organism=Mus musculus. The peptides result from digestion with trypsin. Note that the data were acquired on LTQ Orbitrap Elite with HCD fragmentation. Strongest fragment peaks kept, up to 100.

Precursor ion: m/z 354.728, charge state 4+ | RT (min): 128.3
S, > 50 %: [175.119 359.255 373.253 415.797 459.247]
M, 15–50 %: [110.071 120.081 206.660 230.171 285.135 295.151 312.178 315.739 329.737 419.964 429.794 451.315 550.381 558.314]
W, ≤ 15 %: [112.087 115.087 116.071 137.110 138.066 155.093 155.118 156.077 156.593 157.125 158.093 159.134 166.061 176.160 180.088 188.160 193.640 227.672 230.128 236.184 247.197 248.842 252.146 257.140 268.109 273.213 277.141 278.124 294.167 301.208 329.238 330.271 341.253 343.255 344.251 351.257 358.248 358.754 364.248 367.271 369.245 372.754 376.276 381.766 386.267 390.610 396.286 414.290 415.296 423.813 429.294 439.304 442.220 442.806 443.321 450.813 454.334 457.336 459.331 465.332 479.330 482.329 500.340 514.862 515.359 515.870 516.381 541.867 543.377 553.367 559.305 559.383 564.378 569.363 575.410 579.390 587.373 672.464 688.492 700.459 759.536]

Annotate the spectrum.
175.12 → y1 +R
312.18 → y2 +H
156.59 → y2 2+
459.25 → y3 +F
230.13 → y3 2+
558.31 → y4 +V
301.21 → b1 +[TMT6plex]-A
329.74 → b2 2+ +K[TMT6plex]
373.25 → b3 2+ +S
429.79 → b4 2+ +I
479.33 → b5 2+ +V
158.09 → y1-NH3
294.17 → y2-H2O
295.15 → y2-NH3
442.22 → y3-NH3
364.25 → b3-H2O 2+
273.21 → a1
257.14 → int(FH-CO)
285.14 → int(FH)
110.07 → immonium H
112.09 → immonium R-NH3
120.08 → immonium F
230.17 → intact tag

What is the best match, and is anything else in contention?
[TMT6plex]-AK[TMT6plex]SIVFHR (near certain)

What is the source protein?
GTP-binding nuclear protein Ran (Ran, P62827), residues 133 to 140; the same sequence is also encoded elsewhere (other genes: 1).